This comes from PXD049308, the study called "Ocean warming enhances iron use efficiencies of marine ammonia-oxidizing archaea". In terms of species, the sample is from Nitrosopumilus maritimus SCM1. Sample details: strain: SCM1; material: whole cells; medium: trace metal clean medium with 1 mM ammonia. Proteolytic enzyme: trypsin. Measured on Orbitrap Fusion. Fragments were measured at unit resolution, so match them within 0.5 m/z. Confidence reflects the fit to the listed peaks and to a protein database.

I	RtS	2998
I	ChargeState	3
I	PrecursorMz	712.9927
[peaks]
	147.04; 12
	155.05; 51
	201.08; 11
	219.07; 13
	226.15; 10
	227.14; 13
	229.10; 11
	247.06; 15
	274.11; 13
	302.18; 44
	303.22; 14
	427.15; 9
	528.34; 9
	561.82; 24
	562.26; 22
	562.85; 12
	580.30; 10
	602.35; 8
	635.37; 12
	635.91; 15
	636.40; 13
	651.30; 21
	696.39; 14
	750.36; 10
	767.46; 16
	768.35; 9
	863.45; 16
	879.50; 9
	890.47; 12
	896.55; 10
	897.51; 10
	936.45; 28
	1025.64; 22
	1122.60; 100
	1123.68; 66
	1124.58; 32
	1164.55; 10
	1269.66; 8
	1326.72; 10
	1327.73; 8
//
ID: DMIPQMENELDAVAEFER
Posterior probability: 90%
Other contenders: none
PTMs: none; Molecular formula: C90H141N23O33S2; Theoretical neutral mass: 2135.9504 Da; Intensity explained: 19%; Bonds covered: 6 of 17; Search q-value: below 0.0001; From protein: H(+)-transporting two-sector ATPase (Nmar_1700, A9A2R9); Protein positions: 265-282; Protein's organism: Nitrosopumilus maritimus; Stretches of unproven order: D1-M2, I3-L10, D11-A12, F16-R18
Explained peaks: 936.45 (y(8)), 562.26 (y(4)-H2O), 651.30 (y(5)), 247.06 (b(2)), 219.07 (a(2)), 229.10 (b(2)-H2O or b(4)²⁺), 750.36 (y(6)), 226.15 (y(3)²⁺), 580.30 (y(4))